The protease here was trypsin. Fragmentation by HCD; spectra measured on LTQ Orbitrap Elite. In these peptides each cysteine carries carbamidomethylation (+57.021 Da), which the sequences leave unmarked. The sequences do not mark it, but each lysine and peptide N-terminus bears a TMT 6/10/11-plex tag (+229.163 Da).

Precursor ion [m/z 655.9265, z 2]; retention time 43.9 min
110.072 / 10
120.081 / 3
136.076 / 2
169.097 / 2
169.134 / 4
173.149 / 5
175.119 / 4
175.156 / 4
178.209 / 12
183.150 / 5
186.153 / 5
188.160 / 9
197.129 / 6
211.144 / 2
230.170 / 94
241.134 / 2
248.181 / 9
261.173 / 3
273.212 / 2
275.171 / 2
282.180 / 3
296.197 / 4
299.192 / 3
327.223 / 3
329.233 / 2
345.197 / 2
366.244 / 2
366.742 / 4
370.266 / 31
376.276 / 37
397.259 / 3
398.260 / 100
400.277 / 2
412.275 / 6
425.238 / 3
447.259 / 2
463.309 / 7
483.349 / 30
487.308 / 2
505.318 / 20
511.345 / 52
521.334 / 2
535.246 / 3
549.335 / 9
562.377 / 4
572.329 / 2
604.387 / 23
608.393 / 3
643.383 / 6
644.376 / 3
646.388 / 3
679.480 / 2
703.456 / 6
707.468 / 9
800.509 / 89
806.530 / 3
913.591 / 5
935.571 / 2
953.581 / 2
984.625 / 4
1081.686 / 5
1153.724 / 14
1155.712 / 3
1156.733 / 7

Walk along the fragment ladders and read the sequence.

The precursor at m/z 655.9265, charge 2+, has a neutral mass of 1309.838 Da.

y ladder, read from the C-terminal end, beginning with water plus a proton (19.018):
y1 376.276: +357.258 = K(+229.16)
y2 505.318: +129.042 = E
y3 604.387: +99.069 = V
y4 703.456: +99.069 = V
y5 800.509: +97.053 = P
y6 913.591: +113.082 = L/I
y7 984.625: +71.034 = A
Spacing between the final y ion and MH+: 326.22 = P with the terminal +229.16

Series: b; read from: N-terminus; start: a proton (1.007):
b1 327.223: +326.216 = P with the terminal +229.16
b2 398.260: +71.037 = A
b3 511.345: +113.085 = L/I
b4 608.393: +97.048 = P
b5 707.468: +99.075 = V
b6 806.530: +99.062 = V
b7 935.571: +129.041 = E
Final b -> MH+ less water: 357.26 = K(+229.16)

The matched peptide reads PAIPVVEK and has a calculated mass of 1309.838 Da. The mass differences alone cannot distinguish L from I.

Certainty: 0.99
Peak labels: 376.276 y1, 505.318 y2, 604.387 y3, 703.456 y4, 800.509 y5, 913.591 y6, 984.625 y7, 327.223 b1, 398.260 b2, 511.345 b3, 608.393 b4, 707.468 b5, 806.530 b6, 935.571 b7, 487.308 y2-H2O, 370.266 a2, 483.349 a3, 169.134 internal PV-CO, 183.150 internal IP-CO, 197.129 internal PV, 211.144 internal IP, 282.180 internal AIP, 296.197 internal PVV, 425.238 internal PVVE, 230.170 tag ion